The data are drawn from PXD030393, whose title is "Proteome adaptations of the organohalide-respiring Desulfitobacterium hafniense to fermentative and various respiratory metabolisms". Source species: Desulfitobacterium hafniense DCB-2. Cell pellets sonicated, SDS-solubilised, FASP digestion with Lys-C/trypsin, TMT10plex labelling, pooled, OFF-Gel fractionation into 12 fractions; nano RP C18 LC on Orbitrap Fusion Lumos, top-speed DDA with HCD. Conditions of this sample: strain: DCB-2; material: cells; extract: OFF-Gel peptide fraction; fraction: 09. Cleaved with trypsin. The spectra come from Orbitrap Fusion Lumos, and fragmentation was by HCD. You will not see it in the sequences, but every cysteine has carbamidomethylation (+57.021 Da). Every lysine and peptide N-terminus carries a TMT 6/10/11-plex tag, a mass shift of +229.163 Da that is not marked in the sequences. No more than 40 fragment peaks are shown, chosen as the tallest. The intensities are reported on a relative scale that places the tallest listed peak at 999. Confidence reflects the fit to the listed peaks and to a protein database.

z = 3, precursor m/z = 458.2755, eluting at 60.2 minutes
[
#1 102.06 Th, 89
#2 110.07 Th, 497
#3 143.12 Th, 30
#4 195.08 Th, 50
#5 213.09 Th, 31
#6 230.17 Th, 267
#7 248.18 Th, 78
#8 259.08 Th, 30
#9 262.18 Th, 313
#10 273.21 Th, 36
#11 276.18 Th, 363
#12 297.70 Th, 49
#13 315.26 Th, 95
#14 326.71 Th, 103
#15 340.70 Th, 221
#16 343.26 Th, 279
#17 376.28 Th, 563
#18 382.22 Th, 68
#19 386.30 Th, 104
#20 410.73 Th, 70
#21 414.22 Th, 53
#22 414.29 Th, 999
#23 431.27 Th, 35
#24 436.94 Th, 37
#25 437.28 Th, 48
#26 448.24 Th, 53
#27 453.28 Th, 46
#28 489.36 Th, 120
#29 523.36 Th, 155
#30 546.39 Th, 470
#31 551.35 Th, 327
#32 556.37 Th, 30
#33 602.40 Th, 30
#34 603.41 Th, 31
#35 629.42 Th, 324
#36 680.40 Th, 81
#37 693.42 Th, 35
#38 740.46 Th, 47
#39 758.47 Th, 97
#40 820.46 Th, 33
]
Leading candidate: LAHEM[Oxidation]GIK
Assignment confidence: confident, 99%
Competing matches: -
Theoretical neutral mass: 1371.7950 Da; Explained intensity: 82%; Backbone bonds with an ion: 7 of 7; Protein's organism: Desulfitobacterium hafniense; Observed mass: 1371.805 Da
What each peak is:
[
#1 102.06 Th, 89 imm E
#2 110.07 Th, 497 imm H
#3 143.12 Th, 30 unknown
#4 195.08 Th, 50 unknown
#5 213.09 Th, 31 unknown
#6 230.17 Th, 267 whole tag
#7 248.18 Th, 78 unknown
#8 259.08 Th, 30 unknown
#9 262.18 Th, 313 unknown
#10 273.21 Th, 36 unknown
#11 276.18 Th, 363 b3 2+
#12 297.70 Th, 49 unknown
#13 315.26 Th, 95 a1
#14 326.71 Th, 103 unknown
#15 340.70 Th, 221 b4 2+
#16 343.26 Th, 279 b1
#17 376.28 Th, 563 y1
#18 382.22 Th, 68 unknown
#19 386.30 Th, 104 a2
#20 410.73 Th, 70 unknown
#21 414.22 Th, 53 b5 2+
#22 414.29 Th, 999 b2
#23 431.27 Th, 35 unknown
#24 436.94 Th, 37 parent-CH4SO 3+
#25 437.28 Th, 48 parent-CH4SO 3+ M+1
#26 448.24 Th, 53 unknown
#27 453.28 Th, 46 unknown
#28 489.36 Th, 120 y2
#29 523.36 Th, 155 a3
#30 546.39 Th, 470 y3
#31 551.35 Th, 327 b3
#32 556.37 Th, 30 unknown
#33 602.40 Th, 30 unknown
#34 603.41 Th, 31 unknown
#35 629.42 Th, 324 y4-CH4SO
#36 680.40 Th, 81 b4
#37 693.42 Th, 35 y4
#38 740.46 Th, 47 unknown
#39 758.47 Th, 97 y5-CH4SO
#40 820.46 Th, 33 b6-CH4SO
]